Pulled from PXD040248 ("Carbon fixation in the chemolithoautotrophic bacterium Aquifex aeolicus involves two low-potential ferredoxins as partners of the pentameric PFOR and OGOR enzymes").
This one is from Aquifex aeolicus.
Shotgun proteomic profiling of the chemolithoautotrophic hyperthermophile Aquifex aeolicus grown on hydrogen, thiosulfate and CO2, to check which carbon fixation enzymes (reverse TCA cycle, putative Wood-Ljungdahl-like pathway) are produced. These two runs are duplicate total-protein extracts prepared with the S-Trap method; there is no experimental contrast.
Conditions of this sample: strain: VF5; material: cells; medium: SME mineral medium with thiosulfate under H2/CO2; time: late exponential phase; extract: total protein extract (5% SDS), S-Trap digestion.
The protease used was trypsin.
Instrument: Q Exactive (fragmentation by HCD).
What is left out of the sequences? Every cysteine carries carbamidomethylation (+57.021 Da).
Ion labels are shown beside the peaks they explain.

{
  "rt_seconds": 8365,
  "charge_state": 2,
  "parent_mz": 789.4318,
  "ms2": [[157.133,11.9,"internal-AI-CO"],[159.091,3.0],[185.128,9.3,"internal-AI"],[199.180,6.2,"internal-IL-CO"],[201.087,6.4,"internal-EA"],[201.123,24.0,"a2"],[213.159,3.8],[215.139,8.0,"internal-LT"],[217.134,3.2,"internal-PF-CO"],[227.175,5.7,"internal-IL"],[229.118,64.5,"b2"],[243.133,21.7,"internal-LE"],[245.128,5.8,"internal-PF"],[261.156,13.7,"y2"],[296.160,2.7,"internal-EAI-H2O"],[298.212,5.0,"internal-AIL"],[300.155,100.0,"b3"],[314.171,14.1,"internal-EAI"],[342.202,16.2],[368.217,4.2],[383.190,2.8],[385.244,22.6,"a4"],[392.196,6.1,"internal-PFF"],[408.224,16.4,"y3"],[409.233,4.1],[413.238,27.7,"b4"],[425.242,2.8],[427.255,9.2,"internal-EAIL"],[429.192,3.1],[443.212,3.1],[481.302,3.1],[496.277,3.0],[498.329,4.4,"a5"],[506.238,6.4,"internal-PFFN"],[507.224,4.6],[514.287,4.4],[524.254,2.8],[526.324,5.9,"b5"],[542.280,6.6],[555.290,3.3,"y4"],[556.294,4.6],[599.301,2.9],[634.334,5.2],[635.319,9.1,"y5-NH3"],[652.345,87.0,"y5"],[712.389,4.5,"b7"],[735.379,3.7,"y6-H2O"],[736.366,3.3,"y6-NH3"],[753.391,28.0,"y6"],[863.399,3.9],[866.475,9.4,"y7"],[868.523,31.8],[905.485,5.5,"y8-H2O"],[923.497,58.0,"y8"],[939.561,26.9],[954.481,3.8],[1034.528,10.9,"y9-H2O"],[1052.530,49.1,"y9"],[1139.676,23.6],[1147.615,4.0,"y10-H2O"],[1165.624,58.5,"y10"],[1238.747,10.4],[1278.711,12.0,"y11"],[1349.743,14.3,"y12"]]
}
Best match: VEAILEGLTPFFNK (99%)
Error: -0.7 ppm
Share of listed intensity explained: 81%
Source protein: Nitrogen regulatory protein P-II (aq_862, O67025)
Position in protein: 75-88
Stretches of unproven order: V1-E2, N13-K14